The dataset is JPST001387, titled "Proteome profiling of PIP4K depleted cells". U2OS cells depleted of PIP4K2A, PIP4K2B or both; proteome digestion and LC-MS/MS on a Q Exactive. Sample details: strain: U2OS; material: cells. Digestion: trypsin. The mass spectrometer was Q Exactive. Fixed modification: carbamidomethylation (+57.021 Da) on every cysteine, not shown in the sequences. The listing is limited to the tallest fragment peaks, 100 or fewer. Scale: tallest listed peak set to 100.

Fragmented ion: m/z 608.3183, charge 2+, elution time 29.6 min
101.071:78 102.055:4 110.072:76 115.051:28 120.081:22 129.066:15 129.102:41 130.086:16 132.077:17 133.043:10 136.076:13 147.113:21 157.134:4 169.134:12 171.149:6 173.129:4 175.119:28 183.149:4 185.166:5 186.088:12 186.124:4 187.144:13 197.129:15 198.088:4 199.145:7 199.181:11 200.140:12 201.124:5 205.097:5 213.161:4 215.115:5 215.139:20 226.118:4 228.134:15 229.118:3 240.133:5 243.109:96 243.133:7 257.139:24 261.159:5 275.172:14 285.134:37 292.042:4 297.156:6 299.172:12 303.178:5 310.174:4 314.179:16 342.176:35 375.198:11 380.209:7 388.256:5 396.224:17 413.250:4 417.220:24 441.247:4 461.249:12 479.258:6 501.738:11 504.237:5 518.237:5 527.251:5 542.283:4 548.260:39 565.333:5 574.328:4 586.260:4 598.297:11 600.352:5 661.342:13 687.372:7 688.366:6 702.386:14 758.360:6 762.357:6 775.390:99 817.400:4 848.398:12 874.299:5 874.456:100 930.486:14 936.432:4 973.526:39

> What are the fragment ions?
175.12  y_1 +R
303.18  y_2 +Q
417.22  y_3 +N
548.26  y_4 +M
661.34  y_5 +L
775.39  y_6 +N
874.46  y_7 +V
973.53  y_8 +V
115.05  b_2 +GG
243.11  b_3 +Q
342.18  b_4 +V
441.25  b_5 +V
758.36  y_6-17
215.12  a_3
413.25  a_5
101.07  imm Q

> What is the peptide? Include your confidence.
GGQVVNLMNQR (firm, 99%)

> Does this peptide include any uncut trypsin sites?
No.

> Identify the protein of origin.
AP2-associated protein kinase 1 (AAK1, Q2M2I8), residues 131 to 141.